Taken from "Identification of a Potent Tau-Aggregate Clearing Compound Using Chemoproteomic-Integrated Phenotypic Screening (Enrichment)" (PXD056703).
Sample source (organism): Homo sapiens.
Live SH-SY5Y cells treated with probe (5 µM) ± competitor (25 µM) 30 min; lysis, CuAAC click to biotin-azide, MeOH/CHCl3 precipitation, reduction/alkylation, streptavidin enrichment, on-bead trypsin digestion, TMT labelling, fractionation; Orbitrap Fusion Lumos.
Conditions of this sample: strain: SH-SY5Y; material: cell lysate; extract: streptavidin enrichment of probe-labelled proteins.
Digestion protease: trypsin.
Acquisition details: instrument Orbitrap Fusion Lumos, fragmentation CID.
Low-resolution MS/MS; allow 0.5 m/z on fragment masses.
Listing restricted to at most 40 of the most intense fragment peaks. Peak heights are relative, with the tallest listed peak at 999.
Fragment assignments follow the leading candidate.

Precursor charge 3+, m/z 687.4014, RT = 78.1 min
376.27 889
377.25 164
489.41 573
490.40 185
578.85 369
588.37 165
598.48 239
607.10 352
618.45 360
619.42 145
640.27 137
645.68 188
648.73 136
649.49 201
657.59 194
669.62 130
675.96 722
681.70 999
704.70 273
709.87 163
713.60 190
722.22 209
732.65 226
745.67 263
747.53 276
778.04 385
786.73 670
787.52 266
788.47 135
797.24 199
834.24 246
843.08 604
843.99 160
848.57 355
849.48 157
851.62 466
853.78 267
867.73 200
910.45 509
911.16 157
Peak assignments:
376.27	y(1)
377.25	y(1) isotope
489.41	y(2)
490.40	y(2) isotope
607.10	b(8)^2 or y(11)^3
618.45	y(3)
619.42	y(3) isotope
657.59	b(9)^2
681.70	prec-18^3
722.22	b(10)^2
732.65	y(8)^2
747.53	y(4)
786.73	b(11)^2
797.24	y(9)^2
834.24	b(12)-18^2
843.08	b(12)^2
848.57	y(5)
849.48	y(5) isotope
853.78	y(10)^2
910.45	y(11)^2
Top candidate: QIILEK[+229.1629]EETEELK[+229.1629]
Match confidence: very high, 99%
Modified residues: a TMT 6/10/11-plex tag on K6 and a TMT 6/10/11-plex tag on K13 | Chemical formula: C86[13C]8H160N18[15N]2O30 | Mass error: +0.3 ppm | Explained intensity: 61% | Bonds covered: 9 of 12 | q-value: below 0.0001 | Protein: X-ray repair cross-complementing protein 6 (XRCC6, P12956) | Protein's organism: Homo sapiens